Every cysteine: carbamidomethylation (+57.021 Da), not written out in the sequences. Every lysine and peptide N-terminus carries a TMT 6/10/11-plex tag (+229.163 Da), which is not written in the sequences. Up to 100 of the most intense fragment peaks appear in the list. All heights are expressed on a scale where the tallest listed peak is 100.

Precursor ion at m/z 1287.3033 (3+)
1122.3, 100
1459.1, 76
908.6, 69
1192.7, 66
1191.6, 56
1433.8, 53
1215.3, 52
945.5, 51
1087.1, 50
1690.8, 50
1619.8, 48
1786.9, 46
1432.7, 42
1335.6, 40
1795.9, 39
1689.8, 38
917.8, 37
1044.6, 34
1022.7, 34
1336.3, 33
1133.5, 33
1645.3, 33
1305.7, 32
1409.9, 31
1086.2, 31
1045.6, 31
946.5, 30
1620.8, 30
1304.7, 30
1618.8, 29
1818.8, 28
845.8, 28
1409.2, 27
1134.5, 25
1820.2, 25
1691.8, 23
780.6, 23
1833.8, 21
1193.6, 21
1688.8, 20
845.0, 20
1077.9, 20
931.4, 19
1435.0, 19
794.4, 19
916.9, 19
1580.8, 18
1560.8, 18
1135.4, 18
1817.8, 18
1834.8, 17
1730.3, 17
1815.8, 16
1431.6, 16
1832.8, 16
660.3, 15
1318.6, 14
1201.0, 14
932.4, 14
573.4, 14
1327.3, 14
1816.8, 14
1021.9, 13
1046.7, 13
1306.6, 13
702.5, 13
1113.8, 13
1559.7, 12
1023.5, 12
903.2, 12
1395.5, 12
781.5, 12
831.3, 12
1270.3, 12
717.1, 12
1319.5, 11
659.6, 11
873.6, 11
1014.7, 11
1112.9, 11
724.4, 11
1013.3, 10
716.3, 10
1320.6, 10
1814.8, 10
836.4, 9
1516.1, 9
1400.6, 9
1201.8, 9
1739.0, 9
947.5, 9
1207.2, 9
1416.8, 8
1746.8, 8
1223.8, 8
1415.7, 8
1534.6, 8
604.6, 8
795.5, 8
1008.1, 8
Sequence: YLCGAHSDGQLQEGSPIQAWQLFVNEESTIPR
How sure: almost certain
PTMs: only the fixed ones | Molecular formula: C167[13C]4H260N45[15N]O54S | Monoisotopic mass: 3858.8838 Da | Explained intensity: 38% | Neutral mass: 3858.888 Da | Stretches of unproven order: Y1-A5, S7-D8, G9-Q10, P16-I17, S28-R32
Assigned peaks: y10 1191.6; y21^2 1215.3; y8 945.5; y14 isotope 1690.8; y12 1432.7; y23^2 or b22^2 1335.6; y14 1689.8; y9 1044.6; b8 1133.5; b18^2 1086.2; y8 isotope 946.5; y11 1304.7; y13 1618.8; b8 isotope 1134.5; b12^2 780.6; b15 isotope 1833.8; b13 1688.8; b13^2 845.0; b6 931.4; b5 794.4; y15 1817.8; b15-NH3 1815.8; b11 1431.6; b15 1832.8; b10 1318.6; b6 isotope 932.4; y5 573.4; b15-NH3 isotope 1816.8; y6 702.5; b12 1559.7; y7 831.3; y12^2 717.1; b10 isotope 1319.5; b14^2 873.6; y17^2 1014.7; y12-NH3 isotope 1416.8; y12-NH3 1415.7; b5 isotope 795.5

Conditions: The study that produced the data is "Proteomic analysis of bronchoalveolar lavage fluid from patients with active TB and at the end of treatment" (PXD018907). The sample is from Homo sapiens. Experimental condition: material: bronchoalveolar lavage fluid supernatant; mixed groups: active TB pretreatment and end of treatment in one TMT set; extract: albumin and IgG depleted, C18 StageTip fractionated peptides; fraction: fraction 5. Peptides were generated by digestion with trypsin. Fragment spectra were generated by CID and measured on Orbitrap Fusion Lumos. The fragment scans are low resolution (about ±0.5 m/z).